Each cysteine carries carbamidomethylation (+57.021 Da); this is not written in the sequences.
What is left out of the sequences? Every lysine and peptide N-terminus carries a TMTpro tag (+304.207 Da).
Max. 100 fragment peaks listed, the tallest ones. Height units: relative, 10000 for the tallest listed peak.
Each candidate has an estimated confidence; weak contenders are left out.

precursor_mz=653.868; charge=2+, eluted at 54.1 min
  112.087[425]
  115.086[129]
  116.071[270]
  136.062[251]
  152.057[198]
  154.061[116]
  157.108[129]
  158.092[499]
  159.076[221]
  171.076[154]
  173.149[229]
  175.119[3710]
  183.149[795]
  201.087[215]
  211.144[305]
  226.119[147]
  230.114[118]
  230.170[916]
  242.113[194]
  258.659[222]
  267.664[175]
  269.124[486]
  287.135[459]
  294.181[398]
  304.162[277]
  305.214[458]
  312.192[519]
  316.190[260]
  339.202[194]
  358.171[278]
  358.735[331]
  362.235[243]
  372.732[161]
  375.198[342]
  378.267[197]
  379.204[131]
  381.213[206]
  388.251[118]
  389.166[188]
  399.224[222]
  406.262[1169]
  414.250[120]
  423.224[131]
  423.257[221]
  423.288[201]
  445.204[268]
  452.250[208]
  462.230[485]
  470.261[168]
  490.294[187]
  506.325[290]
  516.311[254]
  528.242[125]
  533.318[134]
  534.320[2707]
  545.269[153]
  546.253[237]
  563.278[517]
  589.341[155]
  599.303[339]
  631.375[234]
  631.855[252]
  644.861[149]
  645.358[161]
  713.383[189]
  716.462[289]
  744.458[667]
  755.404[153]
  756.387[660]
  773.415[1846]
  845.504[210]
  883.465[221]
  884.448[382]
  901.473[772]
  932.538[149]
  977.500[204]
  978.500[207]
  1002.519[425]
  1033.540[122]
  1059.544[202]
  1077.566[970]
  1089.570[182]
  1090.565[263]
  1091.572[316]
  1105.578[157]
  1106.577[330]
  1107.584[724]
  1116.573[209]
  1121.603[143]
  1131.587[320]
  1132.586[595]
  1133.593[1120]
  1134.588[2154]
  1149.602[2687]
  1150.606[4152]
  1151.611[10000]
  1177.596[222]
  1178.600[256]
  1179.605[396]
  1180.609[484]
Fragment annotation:
ion	m/z
y1	175.119
b2	534.320
y7	773.415
b1	406.262
y8	901.473
b4	744.458
y7-NH3	756.387
PIT internal	312.192
y5	563.278
y1-NH3	158.092
y4	462.230
y2-NH3	287.135
whole tag	305.214
imm. R-NH3	112.087
PIT-H2O internal	294.181
y8-NH3	884.448
y3	375.198
PITSAE internal	599.303
a2	506.325
a4	716.462
y3-NH3	358.171
y2	304.162
y4-NH3	445.204
b2-H2O	516.311
y5-NH3	546.253
b3	631.375
PITS internal	399.224
y8-H2O	883.465
b5	845.504
a1	378.267
QPI internal	339.202
TSAE internal	389.166
PITSA internal	470.261
parent-NH3++	645.358
y5-H2O	545.269
y7-H2O	755.404
parent-H2O++	644.861
b6	932.538
y1-H2O	157.108
Best hit: TQPITSAER
Confidence: 99%
From protein: Supervillin (SVIL, O95425) | Residues: 657-665 | Protein's organism: Homo sapiens | Observed mass: 1305.721 Da

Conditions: Taxonomy: Homo sapiens. Proteins were cut into peptides with trypsin. Acquired on Orbitrap Exploris 480 with HCD.